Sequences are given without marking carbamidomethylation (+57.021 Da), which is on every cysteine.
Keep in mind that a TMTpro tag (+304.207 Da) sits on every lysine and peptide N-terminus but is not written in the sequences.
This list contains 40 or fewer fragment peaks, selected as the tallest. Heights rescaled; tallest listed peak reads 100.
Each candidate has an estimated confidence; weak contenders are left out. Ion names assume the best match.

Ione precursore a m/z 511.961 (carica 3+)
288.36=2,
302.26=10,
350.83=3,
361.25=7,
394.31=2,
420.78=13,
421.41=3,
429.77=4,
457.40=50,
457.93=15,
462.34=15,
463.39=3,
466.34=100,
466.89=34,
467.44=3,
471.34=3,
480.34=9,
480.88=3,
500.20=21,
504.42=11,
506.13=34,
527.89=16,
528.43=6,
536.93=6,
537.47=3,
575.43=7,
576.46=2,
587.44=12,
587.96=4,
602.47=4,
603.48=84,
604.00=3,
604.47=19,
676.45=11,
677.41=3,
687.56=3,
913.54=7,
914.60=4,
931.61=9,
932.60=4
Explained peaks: y4^2 (288.36); b4^2 (302.26); y2 (361.25); b6^2 (394.31); b7-H2O^2 (420.78); b7^2 (429.77); y8-H2O^2 (457.40); y3 (462.34); y3+i (463.39); y8^2 (466.34); b8-H2O^2 (471.34); b8^2 (480.34); b3 (504.42); precursor-H2O^3 (506.13); b9-H2O^2 (527.89); b9^2 (536.93); y4 (575.43); y4+i (576.46); b10^2 (587.44); b4 (603.48); y5 (676.45); y5+i (677.41); y8-H2O (913.54); y8 (931.61); y8+i (932.60)
Leading candidate: AAGVPSATITWR
ID confidence: 99%
Other contenders: none in contention
Monoisotopic mass: 1532.8636 Da | Cleavages seen: 7 of 11 | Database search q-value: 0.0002 | Protein match: Basement membrane-specific heparan sulfate proteoglycan core protein (HSPG2, P98160) | Protein's organism: Homo sapiens

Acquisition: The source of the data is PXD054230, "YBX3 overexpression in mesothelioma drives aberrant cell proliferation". The sample material stems from Homo sapiens. OOPS (AGPC phase partition) interfaces and inputs solubilised in RapiGest, reduced, alkylated, trypsin digested, TMTpro labelled, high-pH reverse-phase fractionated; nano-LC C18 on Orbitrap Eclipse, DDA with TMT MS2/MS3. Sample conditions: material: cultured cells; extract: OOPS interface (RNA-bound proteins); mixed conditions: mesothelioma patient-derived cell lines 7T, 8T, 13T and healthy primary control cells. Protein cleavage by trypsin. Fragmentation mode: CID. Fragment masses are of low resolution, good to about 0.5 m/z.